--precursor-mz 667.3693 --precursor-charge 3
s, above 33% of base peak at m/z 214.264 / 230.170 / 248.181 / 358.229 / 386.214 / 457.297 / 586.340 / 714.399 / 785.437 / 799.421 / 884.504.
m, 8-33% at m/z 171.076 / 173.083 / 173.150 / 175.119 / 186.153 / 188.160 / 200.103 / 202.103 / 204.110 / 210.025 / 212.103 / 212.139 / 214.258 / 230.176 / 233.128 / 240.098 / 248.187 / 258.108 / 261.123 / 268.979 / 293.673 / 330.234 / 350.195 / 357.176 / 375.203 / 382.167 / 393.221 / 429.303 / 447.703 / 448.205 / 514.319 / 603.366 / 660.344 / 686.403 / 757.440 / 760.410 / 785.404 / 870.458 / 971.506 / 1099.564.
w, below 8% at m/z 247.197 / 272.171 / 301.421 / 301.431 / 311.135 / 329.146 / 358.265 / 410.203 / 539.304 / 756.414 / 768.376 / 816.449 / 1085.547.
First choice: [TMT6plex]-QVEQAVQTAPYR[Methyl]GGPR
P(correct): 0.90
Mods: a TMT 6/10/11-plex tag on the N-terminus and methylation on R12 | Molecular formula: C84[13C]4H143N26[15N]O26 | Precursor mass error: +2.9 ppm | Backbone bonds with an ion: 10 of 15 | Protein match: Protein bassoon (Bsn, O88737) | Species: Mus musculus | Order not fixed by the main ion series: Q7-A9, P10-R12
Matched peaks:
| m/z | ion |
|---|---|
| 175.119 | y1+ |
| 200.103 | QA internal |
| 212.103 | GGP internal |
| 230.170 | whole tag |
| 233.128 | PY-CO internal |
| 240.098 | EQ-H2O internal |
| 258.108 | EQ internal |
| 261.123 | PY internal |
| 272.171 | y2+ |
| 311.135 | EQA-H2O internal |
| 329.146 | EQA internal |
| 330.234 | a1+ |
| 357.176 | VEQ internal |
| 358.229 | b1+ |
| 386.214 | y4+ |
| 429.303 | a2+ |
| 457.297 | b2+ |
| 539.304 | y5-NH3+ |
| 586.340 | b3+ |
| 686.403 | a4+ |
| 714.399 | b4+ |
| 757.440 | a5+ |
| 785.437 | b5+ |
| 799.421 | y7-NH3+ |
| 816.449 | y7+ |
| 870.458 | y8-NH3+ |
| 884.504 | b6+ |
| 971.506 | y9-NH3+ |
| 1099.564 | y10-NH3+ |

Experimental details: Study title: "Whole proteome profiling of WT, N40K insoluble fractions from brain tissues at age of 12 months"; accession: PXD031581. The sample analysed here came from Mus musculus. Sample conditions: run type: fraction series; material: hippocampus; time: 12 months of age; extract: RIPA-insoluble fraction (8 M urea, 2% SDS); tmt mix: wild type and N40K transgenic; fraction: 34. Protease for the digest: trypsin. Instrument and fragmentation method: Q Exactive HF, HCD.